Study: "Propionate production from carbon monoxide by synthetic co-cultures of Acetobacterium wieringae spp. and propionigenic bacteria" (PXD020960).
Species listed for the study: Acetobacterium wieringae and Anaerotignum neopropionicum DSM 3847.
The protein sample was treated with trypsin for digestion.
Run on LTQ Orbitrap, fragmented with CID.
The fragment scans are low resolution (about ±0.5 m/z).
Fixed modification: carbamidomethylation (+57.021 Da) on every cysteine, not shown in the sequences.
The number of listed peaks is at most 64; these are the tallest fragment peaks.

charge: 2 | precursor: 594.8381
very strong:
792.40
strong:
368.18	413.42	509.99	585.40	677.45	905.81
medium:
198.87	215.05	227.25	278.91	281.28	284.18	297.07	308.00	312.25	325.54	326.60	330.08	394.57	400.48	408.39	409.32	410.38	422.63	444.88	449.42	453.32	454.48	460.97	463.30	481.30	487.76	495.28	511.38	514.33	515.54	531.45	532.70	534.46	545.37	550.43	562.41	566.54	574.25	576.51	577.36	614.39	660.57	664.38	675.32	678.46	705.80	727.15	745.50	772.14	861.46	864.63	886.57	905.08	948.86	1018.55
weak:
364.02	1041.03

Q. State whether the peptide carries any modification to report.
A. The answer is no.

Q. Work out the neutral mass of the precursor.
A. Multiplying (m/z − 1.00728) by 2 gives a neutral mass of 1187.662 Da.

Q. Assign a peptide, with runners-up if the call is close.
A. GIIIDYNPKR, very strong, 99%

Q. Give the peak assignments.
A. 400.48 y3+, 514.33 y4+, 677.45 y5+, 792.40 y6+, 905.81 y7+, 453.32 y7++, 1018.55 y8+, 509.99 y8++, 566.54 y9++, 284.18 b3+, 675.32 b6+, 886.57 b8+, 585.40 parent-H2O++, 678.46 y5+ isotope